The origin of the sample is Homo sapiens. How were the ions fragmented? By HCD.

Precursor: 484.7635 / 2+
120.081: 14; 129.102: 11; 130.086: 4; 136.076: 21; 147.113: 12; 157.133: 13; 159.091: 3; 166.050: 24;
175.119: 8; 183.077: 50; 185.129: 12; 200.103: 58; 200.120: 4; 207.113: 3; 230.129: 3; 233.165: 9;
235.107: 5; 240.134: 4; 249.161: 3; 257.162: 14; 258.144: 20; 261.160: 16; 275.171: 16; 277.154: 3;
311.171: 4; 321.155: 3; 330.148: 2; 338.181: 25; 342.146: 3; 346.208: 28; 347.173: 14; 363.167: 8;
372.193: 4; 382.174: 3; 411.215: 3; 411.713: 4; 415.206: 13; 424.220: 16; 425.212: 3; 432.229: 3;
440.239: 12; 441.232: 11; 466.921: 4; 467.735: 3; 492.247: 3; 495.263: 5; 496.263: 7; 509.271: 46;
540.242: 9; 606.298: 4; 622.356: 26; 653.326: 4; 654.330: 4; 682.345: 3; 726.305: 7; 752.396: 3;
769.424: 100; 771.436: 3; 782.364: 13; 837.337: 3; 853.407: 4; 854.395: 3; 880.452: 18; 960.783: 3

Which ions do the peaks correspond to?
y1 +K (147.113), y2 +Q (275.171), y3 +A (346.208), y4 +Y (509.271), y5 +L (622.356), y6 +F (769.424), b2 +AQ (200.103), b3 +F (347.173), y1-H2O (129.102), y1-NH3 (130.086), y2-H2O (257.162), y2-NH3 (258.144), y4-NH3 (492.247), y6-NH3 (752.396), y7-NH3 (880.452), b2-NH3 (183.077), b3-NH3 (330.148), internal-YA-CO (207.113), internal-FL-CO (233.165), internal-YA (235.107), internal-LY-CO (249.161), internal-FL (261.160), internal-LY (277.154), internal-YAQ (363.167), internal-FLY (424.220), internal-FLYA (495.263), imm. F (120.081), imm. Y (136.076)

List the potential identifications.
AQFLYAQK
Chance of being right: 99%
Competing matches: nothing close